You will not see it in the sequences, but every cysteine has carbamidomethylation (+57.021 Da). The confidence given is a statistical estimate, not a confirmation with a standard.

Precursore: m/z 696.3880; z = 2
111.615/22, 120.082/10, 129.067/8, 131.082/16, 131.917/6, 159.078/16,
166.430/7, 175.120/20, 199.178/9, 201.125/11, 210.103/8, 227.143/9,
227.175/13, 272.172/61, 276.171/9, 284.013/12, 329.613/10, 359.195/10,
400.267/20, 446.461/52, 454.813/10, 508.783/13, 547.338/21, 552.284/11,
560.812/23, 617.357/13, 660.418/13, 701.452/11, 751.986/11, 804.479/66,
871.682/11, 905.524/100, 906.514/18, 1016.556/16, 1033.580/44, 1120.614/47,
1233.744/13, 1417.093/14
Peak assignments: 175.120 y1 +R, 272.172 y2 +P, 400.267 y3 +K, 547.338 y4 +F, 660.418 y5 +L, 804.479 y7 +GS, 905.524 y8 +T, 1033.580 y9 +Q, 617.357 y11(2+) +LS, 159.078 b2 +SA, 359.195 b4 +LS, 1120.614 b11, 560.812 b11(2+), 1016.556 y9-NH3, 508.783 y9-NH3(2+), 552.284 b11-NH3(2+), 131.082 a2, 201.125 internal LS, 276.171 internal FK, 120.082 immonium F
Candidate sequences:
1. SALSQTGSLFKPR	99%
Modifications: none | Precursor mass error: +3.3 ppm | Explained intensity: 69% | Cleavages seen: 9 of 12 | Protein's organism: Homo sapiens | Observed mass: 1390.761 Da | Residues whose order the peaks leave open: S1-A2, L3-S4, G7-S8

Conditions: Species: Homo sapiens. The technique used to fragment the peptides was HCD.